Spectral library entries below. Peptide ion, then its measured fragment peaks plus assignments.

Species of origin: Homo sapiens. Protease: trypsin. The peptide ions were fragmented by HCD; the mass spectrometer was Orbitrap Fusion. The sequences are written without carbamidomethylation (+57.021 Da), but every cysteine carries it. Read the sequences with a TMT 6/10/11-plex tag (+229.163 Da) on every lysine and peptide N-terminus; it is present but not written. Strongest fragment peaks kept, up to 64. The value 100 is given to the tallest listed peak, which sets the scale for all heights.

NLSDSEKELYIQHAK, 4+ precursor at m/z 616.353
(110.0713 : 41) [imm(H)] (136.0757 : 31) [imm(Y)] (173.4523 : 16) (173.4618 : 41) (230.1702 : 28) [intact tag] (248.1804 : 14) (258.1266 : 8) (286.1219 : 7) (292.6895 : 39) [y3^2+] (347.7130 : 9)
(348.2046 : 13) [y4-NH3^2+] (357.7200 : 6) (376.2755 : 70) [y1] (447.3128 : 92) [y2] (457.2975 : 7) [b2] (477.3211 : 6) (487.3066 : 6) [int. EK] (489.3594 : 17) (507.3207 : 6) (507.6547 : 14)
(508.3207 : 7) (584.3723 : 78) [y3] (584.6645 : 6) (588.3557 : 20) (594.3878 : 19) (602.0159 : 8) [y11^3+] (612.0956 : 15) [prec-NH3^4+] (612.3463 : 30) [prec-NH3^4+ M+1] (612.5982 : 17) [prec-NH3^4+ M+2] (618.4021 : 6)
(658.8920 : 8) (659.3511 : 22) [b4] (667.3668 : 8) (681.3698 : 72) [b8^2+] (694.4172 : 6) [y4-H2O] (695.4031 : 19) [y4-NH3] (712.4339 : 22) [y4] (715.4366 : 6) (719.4473 : 9) (724.4142 : 7)
(737.4117 : 12) (737.9127 : 77) [b9^2+] (745.4070 : 7) (758.9109 : 6) (759.4038 : 9) (764.7552 : 6) (768.4370 : 9) (772.4538 : 9) (781.4702 : 8) (805.4423 : 15)
(818.9413 : 9) (819.4437 : 100) [b10^2+] (825.5132 : 10) [y5] (844.9882 : 7) (848.4937 : 14) (862.4922 : 6) (875.4895 : 6) (875.9862 : 61) [b11^2+] (877.9577 : 6) (884.4943 : 8)
(926.0109 : 6) (940.0162 : 48) [b12^2+] (947.5628 : 12) (1929.0505 : 6)
Match confidence: 99%

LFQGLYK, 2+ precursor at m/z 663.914
(110.0713 : 7) (120.0808 : 12) [imm(F)] (136.0756 : 8) [imm(Y)] (159.0912 : 6) (173.1493 : 5) (173.4586 : 29) (175.1188 : 5) (176.1596 : 5) (230.1701 : 100) [intact tag] (248.1808 : 7)
(260.1241 : 6) (272.1711 : 6) (315.2589 : 22) [a1] (330.2700 : 4) (343.2540 : 41) [b1] (349.2433 : 9) (376.2756 : 50) [y1] (377.2379 : 22) (434.2436 : 8) (479.2687 : 4)
(490.3229 : 25) [b2] (504.3342 : 5) (505.3165 : 7) (524.3080 : 13) (539.3391 : 16) [y2] (539.8314 : 5) (590.3891 : 6) [a3] (605.3498 : 5) (607.3621 : 12) (611.3385 : 16)
(618.3810 : 21) [b3] (648.3945 : 4) (652.4266 : 7) [y3] (654.3975 : 8) (655.4003 : 11) [prec-NH3^2+] (675.4023 : 11) [b4] (709.4470 : 31) [y4] (714.4700 : 6) (715.4568 : 28) (735.9159 : 4)
(760.4894 : 7) [a5] (786.4210 : 7) (788.4887 : 21) [b5] (802.4911 : 17) (820.4746 : 8) [y5-NH3] (821.4863 : 8) (837.5043 : 21) [y5] (917.0513 : 7) (949.5586 : 21) (950.5157 : 9)
(951.5508 : 16) [b6] (956.5259 : 6) (968.5371 : 5) (969.5556 : 6) (984.5717 : 50) [y6] (1054.5413 : 5) (1096.6273 : 11) (1097.6531 : 22) (1152.6626 : 7) (1154.6743 : 5)
(1167.6691 : 13) (1168.6819 : 50) (1169.6879 : 77) (1171.6923 : 82)
Match confidence: 99%